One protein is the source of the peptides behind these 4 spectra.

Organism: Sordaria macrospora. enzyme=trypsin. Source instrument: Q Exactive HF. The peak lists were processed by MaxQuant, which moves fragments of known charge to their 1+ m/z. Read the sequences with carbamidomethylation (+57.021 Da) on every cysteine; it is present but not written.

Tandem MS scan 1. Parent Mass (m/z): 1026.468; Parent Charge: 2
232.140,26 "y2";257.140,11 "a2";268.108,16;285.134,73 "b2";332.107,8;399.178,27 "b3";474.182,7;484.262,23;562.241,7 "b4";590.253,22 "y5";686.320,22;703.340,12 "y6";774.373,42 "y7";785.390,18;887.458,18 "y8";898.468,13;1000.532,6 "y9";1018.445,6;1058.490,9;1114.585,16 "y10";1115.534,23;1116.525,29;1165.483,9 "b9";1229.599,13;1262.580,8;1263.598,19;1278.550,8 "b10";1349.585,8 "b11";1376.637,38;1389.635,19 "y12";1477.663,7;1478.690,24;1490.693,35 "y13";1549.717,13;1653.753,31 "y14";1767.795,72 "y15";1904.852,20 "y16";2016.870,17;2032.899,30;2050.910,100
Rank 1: FHNYTCDNLIAINEDGR
Match confidence: 99%

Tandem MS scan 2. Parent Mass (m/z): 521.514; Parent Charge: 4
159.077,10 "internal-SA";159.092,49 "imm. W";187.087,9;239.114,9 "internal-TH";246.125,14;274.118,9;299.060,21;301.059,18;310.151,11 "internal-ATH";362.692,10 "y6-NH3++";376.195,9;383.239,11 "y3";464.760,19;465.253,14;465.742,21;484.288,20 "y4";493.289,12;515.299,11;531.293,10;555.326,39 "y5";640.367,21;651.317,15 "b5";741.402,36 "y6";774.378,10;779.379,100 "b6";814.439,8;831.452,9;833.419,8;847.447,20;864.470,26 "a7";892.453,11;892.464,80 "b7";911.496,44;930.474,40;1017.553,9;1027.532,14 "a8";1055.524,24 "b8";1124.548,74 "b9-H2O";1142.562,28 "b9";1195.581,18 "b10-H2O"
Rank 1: RDIHEQLYSAEWATHVK
Match confidence: 99%

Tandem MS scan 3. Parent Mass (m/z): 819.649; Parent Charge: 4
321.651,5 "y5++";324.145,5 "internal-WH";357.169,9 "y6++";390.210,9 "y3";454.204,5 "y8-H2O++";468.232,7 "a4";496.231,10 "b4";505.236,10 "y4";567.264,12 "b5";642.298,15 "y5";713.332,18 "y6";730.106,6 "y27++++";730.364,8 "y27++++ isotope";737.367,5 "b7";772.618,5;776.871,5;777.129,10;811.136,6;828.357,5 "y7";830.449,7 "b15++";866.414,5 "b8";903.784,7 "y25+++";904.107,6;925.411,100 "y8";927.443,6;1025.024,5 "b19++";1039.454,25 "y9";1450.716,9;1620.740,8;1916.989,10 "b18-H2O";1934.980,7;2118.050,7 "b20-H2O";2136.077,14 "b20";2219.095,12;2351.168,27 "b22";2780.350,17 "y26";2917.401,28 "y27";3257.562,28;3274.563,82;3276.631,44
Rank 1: TAWHAGLESILNRPISTSNSTNPDAHDSQR
Match confidence: 99%

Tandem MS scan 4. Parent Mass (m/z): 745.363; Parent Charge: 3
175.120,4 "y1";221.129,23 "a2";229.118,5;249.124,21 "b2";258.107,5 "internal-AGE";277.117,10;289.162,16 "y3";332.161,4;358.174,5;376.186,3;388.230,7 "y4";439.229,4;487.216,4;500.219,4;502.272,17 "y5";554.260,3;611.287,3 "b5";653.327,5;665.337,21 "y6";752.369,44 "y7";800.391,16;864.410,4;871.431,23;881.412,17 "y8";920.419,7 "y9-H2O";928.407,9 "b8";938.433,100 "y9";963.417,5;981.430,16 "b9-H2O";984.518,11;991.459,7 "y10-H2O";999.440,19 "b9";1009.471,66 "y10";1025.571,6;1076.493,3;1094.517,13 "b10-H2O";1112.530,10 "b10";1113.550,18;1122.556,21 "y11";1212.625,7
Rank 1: TFFSQTTDALLAGESYNVGGR
Match confidence: 99%

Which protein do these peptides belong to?
Linoleate diol synthase (SMACR_09193, A0A8S9A3N1).

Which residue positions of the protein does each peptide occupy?
FHNYTCDNLIAINEDGR (319-335), TAWHAGLESILNRPISTSNSTNPDAHDSQR (733-762), RDIHEQLYSAEWATHVK (763-779), TFFSQTTDALLAGESYNVGGR (780-800).

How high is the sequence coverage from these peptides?
Covered: 85 of 1131 residues = 8%.